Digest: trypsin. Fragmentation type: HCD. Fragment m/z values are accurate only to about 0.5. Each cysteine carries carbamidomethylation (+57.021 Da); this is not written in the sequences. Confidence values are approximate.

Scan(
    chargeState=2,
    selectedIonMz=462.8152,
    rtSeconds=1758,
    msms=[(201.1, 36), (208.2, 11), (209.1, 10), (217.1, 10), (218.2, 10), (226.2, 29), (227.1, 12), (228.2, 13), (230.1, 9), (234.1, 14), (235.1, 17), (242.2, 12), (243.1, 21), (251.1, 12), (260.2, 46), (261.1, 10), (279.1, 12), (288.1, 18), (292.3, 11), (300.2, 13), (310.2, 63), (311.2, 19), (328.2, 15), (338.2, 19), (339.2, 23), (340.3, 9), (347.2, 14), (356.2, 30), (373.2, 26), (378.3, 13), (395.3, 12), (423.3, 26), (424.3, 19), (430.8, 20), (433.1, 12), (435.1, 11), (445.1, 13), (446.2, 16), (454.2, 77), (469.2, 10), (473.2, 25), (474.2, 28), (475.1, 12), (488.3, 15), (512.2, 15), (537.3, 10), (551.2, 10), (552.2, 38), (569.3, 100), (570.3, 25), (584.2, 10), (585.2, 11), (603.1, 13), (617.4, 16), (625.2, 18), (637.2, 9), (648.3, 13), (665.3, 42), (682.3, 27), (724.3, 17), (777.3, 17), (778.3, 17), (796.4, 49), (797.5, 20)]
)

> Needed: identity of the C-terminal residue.
Lysine [K].

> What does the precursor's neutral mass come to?
The value is 923.616 Da, the product of (m/z − 1.00728) and 2.

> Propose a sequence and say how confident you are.
  KNIPVILK (confidence 99%)

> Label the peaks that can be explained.
b2 or y2-NH3: 243.1
y2: 260.2
a3: 328.2
b3-H2O: 338.2
b3-NH3: 339.2
b3: 356.2
y3: 373.2
b4-H2O: 435.1
prec-H2O^2+: 454.2
b5: 552.2
y5: 569.3
y5 M+1: 570.3
b6-NH3: 648.3
b6: 665.3
y6: 682.3
y7: 796.4
y7 M+1: 797.5